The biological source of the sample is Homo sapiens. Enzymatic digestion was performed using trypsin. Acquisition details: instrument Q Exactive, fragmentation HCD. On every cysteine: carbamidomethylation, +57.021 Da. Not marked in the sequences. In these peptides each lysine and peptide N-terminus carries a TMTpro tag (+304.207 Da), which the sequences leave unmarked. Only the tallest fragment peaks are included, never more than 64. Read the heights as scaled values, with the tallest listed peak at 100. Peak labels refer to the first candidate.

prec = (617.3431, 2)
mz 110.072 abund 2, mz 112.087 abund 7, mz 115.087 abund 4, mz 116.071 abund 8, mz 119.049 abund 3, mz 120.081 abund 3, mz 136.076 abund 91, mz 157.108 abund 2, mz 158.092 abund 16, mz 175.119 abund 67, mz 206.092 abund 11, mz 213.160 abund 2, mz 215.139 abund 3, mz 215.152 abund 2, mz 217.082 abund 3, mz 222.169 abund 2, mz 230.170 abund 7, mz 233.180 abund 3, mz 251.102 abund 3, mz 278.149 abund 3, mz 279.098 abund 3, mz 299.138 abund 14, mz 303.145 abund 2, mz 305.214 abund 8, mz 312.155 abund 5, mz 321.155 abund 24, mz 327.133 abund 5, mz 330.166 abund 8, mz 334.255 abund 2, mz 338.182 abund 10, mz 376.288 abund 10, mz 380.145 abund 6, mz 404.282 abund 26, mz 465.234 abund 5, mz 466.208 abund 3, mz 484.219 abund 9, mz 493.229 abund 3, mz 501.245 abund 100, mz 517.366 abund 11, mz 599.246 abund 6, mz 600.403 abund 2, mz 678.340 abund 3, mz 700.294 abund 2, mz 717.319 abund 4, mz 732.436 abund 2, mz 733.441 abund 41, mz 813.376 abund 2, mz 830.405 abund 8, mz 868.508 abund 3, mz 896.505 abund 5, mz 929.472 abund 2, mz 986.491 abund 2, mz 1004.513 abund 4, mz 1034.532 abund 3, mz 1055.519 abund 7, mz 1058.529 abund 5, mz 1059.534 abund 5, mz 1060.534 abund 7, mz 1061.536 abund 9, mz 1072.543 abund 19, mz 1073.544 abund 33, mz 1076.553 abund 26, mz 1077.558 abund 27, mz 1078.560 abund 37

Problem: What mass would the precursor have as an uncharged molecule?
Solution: The calculation (m/z − 1.00728) × 2 returns 1232.672 Da.

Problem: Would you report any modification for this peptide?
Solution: The answer is no.

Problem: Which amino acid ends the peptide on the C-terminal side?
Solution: That is arginine (R).

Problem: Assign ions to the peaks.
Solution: y1 at 175.119 | y2 at 338.182 | y3 at 501.245 | y5 at 717.319 | y6 at 830.405 | b1 at 404.282 | b2 at 517.366 | b4 at 733.441 | b5 at 896.505 | y1-H2O at 157.108 | y1-NH3 at 158.092 | y2-NH3 at 321.155 | y3-NH3 at 484.219 | y4-NH3 at 599.246 | y5-NH3 at 700.294 | y6-NH3 at 813.376 | b3-H2O at 600.403 | a1 at 376.288 | a5 at 868.508 | int. LT at 215.139 | int. TD at 217.082 | int. DY-CO at 251.102 | int. DY at 279.098 | int. YY-CO at 299.138 | int. LTD-H2O at 312.155 | int. YY at 327.133 | int. LTD at 330.166 | int. TDY at 380.145 | int. LTDY at 493.229 | immonium R-NH3 at 112.087 | immonium Y at 136.076 | intact tag at 305.214

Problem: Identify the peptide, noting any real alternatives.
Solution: VLTDYYR
Match confidence: 98%

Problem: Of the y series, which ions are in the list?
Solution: y1, y2, y3, y5 and y6.

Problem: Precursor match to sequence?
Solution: The calculated m/z comes out at 617.3436, for an error of -0.8 ppm.

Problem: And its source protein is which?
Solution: Bifunctional 3'-phosphoadenosine 5'-phosphosulfate synthase 2 (PAPSS2, O95340), residues 603 to 609.